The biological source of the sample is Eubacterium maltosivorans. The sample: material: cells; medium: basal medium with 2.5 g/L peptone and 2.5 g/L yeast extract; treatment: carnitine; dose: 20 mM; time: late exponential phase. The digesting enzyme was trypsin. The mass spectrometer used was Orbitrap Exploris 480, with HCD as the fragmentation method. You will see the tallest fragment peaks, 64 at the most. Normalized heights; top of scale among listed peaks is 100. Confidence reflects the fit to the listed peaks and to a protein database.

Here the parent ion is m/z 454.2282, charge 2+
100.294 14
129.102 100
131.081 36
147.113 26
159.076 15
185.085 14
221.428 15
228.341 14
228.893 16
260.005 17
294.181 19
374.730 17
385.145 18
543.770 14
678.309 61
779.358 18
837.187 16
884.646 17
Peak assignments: 129.102 y1-H2O, 678.309 y6, 147.113 y1, 294.181 y2, 779.358 y7
Best match: KTPDGDFK (99%)
Mods: none
Monoisotopic mass: 906.4447 Da
Error: -3.1 ppm
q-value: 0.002
Species: Eubacterium maltosivorans
Observed mass: 906.442 Da
Order not shown by the fragments: P3-D6